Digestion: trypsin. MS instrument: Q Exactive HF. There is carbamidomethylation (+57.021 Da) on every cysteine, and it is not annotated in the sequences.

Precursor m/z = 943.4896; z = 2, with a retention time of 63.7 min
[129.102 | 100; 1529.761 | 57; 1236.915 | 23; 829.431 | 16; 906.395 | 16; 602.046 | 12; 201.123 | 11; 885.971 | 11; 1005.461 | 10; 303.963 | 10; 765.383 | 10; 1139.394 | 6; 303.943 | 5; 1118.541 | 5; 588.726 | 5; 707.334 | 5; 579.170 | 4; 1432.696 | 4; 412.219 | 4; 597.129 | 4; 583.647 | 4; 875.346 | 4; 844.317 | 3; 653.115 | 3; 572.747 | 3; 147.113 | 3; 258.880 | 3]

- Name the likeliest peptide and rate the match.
  DLKPSNLLVNENCELK (almost certain)

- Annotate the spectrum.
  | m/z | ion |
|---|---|
| 129.102 | y1-H2O |
| 1529.761 | y13 |
| 829.431 | y14^2+ |
| 906.395 | y7 |
| 201.123 | a2 |
| 885.971 | y15^2+ |
| 1005.461 | y8 |
| 765.383 | y13^2+ |
| 1118.541 | y9 |
| 1432.696 | y12 |
| 412.219 | internal PSNL |
| 147.113 | y1 |

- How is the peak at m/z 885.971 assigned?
  m/z: 885.971 | Ion: y15^2+ | Description: the last 15 residues (LKPSNLLVNENCELK), charge 2+

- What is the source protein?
  Mitogen-activated protein kinase 7 (Mapk7, Q9WVS8), residues 182 to 197.

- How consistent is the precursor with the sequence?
  A theoretical m/z of 943.4880 puts the error at +1.7 ppm.

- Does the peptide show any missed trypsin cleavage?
  Missed sites: 0.